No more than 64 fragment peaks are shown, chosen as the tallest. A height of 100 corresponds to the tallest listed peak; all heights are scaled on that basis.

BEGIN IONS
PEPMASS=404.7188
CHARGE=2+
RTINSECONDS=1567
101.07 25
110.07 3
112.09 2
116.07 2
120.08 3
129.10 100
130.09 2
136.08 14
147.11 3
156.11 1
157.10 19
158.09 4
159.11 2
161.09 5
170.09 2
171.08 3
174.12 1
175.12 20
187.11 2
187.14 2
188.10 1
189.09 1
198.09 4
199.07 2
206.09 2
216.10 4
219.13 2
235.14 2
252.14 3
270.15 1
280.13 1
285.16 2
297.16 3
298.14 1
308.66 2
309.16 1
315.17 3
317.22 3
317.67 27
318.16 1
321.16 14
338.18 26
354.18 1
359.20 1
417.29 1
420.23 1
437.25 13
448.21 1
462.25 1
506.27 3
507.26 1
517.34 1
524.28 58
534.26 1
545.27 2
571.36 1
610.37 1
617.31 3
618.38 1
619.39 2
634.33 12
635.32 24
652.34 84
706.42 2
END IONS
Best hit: GVQSYVR
Chance of being right: 0.75
Alternative assignments: -
Peak annotations:
mz,ion
101.07,immonium Q
112.09,immonium R-NH3
129.10,a2
136.08,immonium Y
157.10,b2
158.09,y1-NH3
175.12,y1
188.10,int. QS-CO
198.09,int. QS-H2O
216.10,int. QS
285.16,b3
297.16,int. VQS-H2O
315.17,int. VQS
317.67,y5-H2O++
318.16,y5-NH3++
354.18,b4-H2O
420.23,y3-NH3
437.25,y3
506.27,y4-H2O
507.26,y4-NH3
524.28,y4
634.33,y5-H2O
635.32,y5-NH3
652.34,y5

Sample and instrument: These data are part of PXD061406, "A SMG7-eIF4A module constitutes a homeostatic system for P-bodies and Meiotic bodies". The sample was sourced from Arabidopsis thaliana. Enzyme: trypsin. Fragmentation by HCD; spectra measured on LTQ Orbitrap Elite.